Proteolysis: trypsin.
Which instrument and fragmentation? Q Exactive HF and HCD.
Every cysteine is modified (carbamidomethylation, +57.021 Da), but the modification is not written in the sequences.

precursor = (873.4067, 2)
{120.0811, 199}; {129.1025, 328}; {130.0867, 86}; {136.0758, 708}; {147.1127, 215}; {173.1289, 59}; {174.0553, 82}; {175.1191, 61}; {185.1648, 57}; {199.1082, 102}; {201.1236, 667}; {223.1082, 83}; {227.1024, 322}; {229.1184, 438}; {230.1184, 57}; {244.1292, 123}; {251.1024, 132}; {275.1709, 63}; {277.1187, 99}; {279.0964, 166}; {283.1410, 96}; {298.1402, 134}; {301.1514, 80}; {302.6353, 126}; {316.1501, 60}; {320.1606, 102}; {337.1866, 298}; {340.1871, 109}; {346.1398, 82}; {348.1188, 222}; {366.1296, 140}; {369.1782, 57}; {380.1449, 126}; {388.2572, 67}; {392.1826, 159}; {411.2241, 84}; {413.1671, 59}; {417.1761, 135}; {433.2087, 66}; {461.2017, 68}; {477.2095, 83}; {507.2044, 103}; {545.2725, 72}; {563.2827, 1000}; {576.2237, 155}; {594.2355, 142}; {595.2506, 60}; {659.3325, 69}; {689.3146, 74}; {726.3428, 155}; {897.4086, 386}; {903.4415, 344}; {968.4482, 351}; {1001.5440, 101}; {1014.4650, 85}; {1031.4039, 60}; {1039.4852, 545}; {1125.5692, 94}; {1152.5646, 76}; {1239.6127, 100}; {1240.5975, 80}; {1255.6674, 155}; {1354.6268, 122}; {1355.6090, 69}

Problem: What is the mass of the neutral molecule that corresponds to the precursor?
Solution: 1744.799 Da, which is the difference m/z − 1.00728 multiplied by 2.

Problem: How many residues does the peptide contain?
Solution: 15 residues.

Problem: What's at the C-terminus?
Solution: K (lysine).

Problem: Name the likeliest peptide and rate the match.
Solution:
#1 DLYDSIAAGNYPEW(kyn)K: 0.90

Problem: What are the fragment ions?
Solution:
m/z 129.1025: y1-H2O+
m/z 130.0867: y1-NH3+
m/z 136.0758: immonium Y
m/z 147.1127: y1+
m/z 199.1082: PE-CO internal
m/z 201.1236: a2+
m/z 227.1024: PE internal
m/z 229.1184: b2+
m/z 251.1024: YD-CO internal
m/z 279.0964: YD internal
m/z 298.1402: DSI-H2O internal
m/z 316.1501: DSI internal
m/z 320.1606: y2-NH3+
m/z 337.1866: y2+
m/z 348.1188: YDS-H2O internal
m/z 366.1296: YDS internal
m/z 392.1826: b3+
m/z 417.1761: PEW(kyn) internal
m/z 507.2044: b4+
m/z 545.2725: y4-H2O+
m/z 563.2827: y4+
m/z 576.2237: b5-H2O+
m/z 594.2355: b5+
m/z 689.3146: b6-H2O+
m/z 726.3428: y5+
m/z 897.4086: y7+
m/z 968.4482: y8+
m/z 1039.4852: y9+
m/z 1152.5646: y10+
m/z 1354.6268: y12+